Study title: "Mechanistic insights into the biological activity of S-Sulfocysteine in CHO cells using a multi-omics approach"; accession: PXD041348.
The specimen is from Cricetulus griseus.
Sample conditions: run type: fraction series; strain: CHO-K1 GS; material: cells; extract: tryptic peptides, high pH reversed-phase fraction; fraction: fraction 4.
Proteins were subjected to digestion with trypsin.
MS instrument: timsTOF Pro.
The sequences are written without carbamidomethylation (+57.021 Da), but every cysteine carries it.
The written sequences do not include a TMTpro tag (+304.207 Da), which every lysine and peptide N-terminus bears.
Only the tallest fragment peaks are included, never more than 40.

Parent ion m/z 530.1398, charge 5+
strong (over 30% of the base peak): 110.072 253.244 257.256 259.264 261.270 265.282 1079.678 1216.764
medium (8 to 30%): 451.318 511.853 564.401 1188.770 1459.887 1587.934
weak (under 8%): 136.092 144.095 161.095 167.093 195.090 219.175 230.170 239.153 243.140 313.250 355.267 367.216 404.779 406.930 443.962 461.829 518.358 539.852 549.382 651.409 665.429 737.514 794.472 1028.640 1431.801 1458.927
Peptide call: KALTGHLEEVVLALLK
Match probability: 99%
Modifications: only the fixed ones | Monoisotopic mass: 2645.6665 Da | Precursor mass error: -1.5 ppm | Intensity explained: 23% | Bonds covered: 9 of 15 | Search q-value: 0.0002 | Neutral mass: 2645.663 Da | Stretches of unproven order: L3-T4, G5-H6, V10-L14
Fragment ions:
- H immonium, 110.07
- b6+, 1216.76
- y8+, 1188.77
- y1+, 451.32
- b9+, 1587.93
- y2+, 564.40
- b4++, 511.85
- b7++, 665.43
- b7+++, 443.96
- b1+, 737.51
- b9++, 794.47
- b2++, 404.78